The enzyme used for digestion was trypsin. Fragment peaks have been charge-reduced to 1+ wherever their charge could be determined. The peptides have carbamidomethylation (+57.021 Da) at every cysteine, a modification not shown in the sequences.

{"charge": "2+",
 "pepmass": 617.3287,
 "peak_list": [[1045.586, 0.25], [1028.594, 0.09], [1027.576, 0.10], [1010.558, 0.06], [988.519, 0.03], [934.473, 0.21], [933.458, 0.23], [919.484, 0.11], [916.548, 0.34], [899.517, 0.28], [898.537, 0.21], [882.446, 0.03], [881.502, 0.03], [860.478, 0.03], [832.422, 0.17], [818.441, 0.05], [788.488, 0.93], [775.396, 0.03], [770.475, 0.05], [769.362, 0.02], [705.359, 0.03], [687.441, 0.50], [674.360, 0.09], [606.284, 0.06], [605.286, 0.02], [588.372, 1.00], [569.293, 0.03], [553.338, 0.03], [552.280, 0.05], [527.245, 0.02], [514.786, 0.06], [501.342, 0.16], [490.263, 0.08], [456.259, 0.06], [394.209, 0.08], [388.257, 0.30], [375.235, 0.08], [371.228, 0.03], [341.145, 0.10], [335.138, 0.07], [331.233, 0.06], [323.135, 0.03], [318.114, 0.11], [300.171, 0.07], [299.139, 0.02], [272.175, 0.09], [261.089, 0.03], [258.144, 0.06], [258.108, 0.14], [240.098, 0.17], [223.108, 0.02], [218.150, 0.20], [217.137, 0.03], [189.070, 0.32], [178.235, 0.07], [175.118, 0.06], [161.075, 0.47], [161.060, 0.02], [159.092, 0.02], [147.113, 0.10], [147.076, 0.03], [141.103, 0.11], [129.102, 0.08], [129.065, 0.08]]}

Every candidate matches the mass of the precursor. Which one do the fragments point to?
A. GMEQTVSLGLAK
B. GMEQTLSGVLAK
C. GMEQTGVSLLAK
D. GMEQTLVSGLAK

Choice A (GMEQTVSLGLAK).

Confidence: 0.99
Assignments: 147.11 -> y(1), 218.15 -> y(2), 331.23 -> y(3), 388.26 -> y(4), 501.34 -> y(5), 588.37 -> y(6), 687.44 -> y(7), 788.49 -> y(8), 916.55 -> y(9), 1045.59 -> y(10), 189.07 -> b(2), 318.11 -> b(3), 129.10 -> y(1)-H2O, 371.23 -> y(4)-NH3, 770.48 -> y(8)-H2O, 898.54 -> y(9)-H2O, 899.52 -> y(9)-NH3, 1027.58 -> y(10)-H2O, 514.79 -> y(10)-NH3++, 161.08 -> a(2), 240.10 -> internal-EQ-H2O, 258.11 -> internal-EQ, 258.14 -> internal-SLG, 261.09 -> internal-ME